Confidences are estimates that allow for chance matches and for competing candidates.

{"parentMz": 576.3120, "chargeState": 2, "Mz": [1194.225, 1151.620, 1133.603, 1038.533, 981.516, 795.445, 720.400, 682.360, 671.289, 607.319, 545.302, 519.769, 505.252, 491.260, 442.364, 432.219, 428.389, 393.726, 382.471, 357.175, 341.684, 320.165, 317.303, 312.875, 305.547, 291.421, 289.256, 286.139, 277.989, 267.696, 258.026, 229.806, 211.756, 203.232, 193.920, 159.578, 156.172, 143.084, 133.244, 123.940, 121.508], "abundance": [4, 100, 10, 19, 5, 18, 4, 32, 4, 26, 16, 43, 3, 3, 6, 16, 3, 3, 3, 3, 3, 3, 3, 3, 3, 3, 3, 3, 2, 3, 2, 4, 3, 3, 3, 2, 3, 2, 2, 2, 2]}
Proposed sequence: IGDALHIGGGNK
Conf.: very high
Runners-up: none
Modified residues: none; Formula: C49H82N16O16; Error: -0.0 ppm; Neutral mass: 1150.609 Da
Peak assignments:
m/z 286.139: b3
m/z 341.684: y7++
m/z 357.175: b4
m/z 432.219: y5
m/z 491.260: y10++
m/z 519.769: y11++
m/z 545.302: y6
m/z 607.319: b6
m/z 682.360: y7
m/z 720.400: b7
m/z 795.445: y8
m/z 981.516: y10
m/z 1038.533: y11
m/z 1151.620: prec

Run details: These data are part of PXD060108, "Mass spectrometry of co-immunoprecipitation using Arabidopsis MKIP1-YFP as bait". The sample was sourced from Arabidopsis thaliana. Co-immunoprecipitation with anti-YFP beads coupled to shotgun proteomics was used to identify proteins bound to the plastid protein MKIP1 in Arabidopsis lines expressing MKIP1-YFP, with untransformed wild-type (Col-0) plants as controls. Three independent experiments with multiple replicate plants were analysed separately. Conditions of this sample: strain: Col-0; extract: anti-YFP co-immunoprecipitate. Enzyme used for proteolysis: trypsin. MS instrument: Q Exactive. Peaks come from MaxQuant's processed lists, in which most multiply charged fragments are given as 1+.